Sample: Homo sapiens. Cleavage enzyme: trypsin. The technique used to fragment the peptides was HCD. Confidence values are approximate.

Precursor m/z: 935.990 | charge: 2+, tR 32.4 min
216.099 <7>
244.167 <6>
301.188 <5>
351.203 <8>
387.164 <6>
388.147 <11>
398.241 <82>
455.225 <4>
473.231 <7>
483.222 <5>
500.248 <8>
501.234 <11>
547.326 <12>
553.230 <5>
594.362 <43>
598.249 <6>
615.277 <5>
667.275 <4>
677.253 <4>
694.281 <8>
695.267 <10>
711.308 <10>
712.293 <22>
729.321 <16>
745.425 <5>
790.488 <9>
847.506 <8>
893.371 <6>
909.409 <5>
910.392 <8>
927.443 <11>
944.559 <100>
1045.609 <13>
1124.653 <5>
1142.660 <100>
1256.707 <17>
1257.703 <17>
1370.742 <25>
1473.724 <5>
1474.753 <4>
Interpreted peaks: y2 +PK 244.167, y3 +G 301.188, y4 +P 398.241, y6 +PV 594.362, y8 +PV 790.488, y9 +G 847.506, y10 +P 944.559, y11 +T 1045.609, y12 +P 1142.660, y13 +N 1256.707, y14 +N 1370.742, b2 +SQ 216.099, b4 +GN(+0.98) 388.147, b5 +I 501.234, b6 +N 615.277, b7 +N 729.321, y12-H2O 1124.653, b5-H2O 483.222, b6-NH3 598.249, b7-H2O 711.308, b7-NH3 712.293, b9-H2O 909.409, b9-NH3 910.392, int. PGPV 351.203, int. PGPVPV 547.326, y13 13C 1257.703
Peptide matches: {"SQGN(+0.98)INNPTPGPVPVPGPK": 0.90, "SQ(+0.98)GNINNPTPGPVPVPGPK": 0.05}
These differ only in where the modification sits.
Share of listed intensity explained: 86%
From protein: Ecto-ADP-ribosyltransferase 3 (ART3, Q13508)
Position in protein: 338-356